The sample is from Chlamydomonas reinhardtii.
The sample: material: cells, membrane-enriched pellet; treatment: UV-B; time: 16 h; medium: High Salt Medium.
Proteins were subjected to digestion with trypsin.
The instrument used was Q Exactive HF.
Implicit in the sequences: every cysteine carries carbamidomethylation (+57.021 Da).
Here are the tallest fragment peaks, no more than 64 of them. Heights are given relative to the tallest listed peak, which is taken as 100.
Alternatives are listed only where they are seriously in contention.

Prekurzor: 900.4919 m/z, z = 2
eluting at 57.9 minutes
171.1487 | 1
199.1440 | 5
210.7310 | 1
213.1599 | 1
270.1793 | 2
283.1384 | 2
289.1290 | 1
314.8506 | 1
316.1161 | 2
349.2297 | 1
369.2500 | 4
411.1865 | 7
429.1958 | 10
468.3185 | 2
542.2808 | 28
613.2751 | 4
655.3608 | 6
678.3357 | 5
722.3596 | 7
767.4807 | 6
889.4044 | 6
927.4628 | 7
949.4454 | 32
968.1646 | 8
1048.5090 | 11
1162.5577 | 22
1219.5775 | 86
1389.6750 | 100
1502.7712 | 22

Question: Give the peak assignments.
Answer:
1389.6750 y13
1219.5775 y11
949.4454 y8
1162.5577 y10
1502.7712 y14
1048.5090 y9
199.1440 b2
369.2500 VVLG internal
270.1793 VLG internal
468.3185 b5
171.1487 a2
213.1599 VL internal

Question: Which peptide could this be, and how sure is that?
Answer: VVVLGLGNVNNAQEFAR, probability 99%

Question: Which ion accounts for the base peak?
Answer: m/z 1389.6750, ion y13, the last 13 residues (GLGNVNNAQEFAR), charge 1+.

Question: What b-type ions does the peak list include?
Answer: b2 and b5.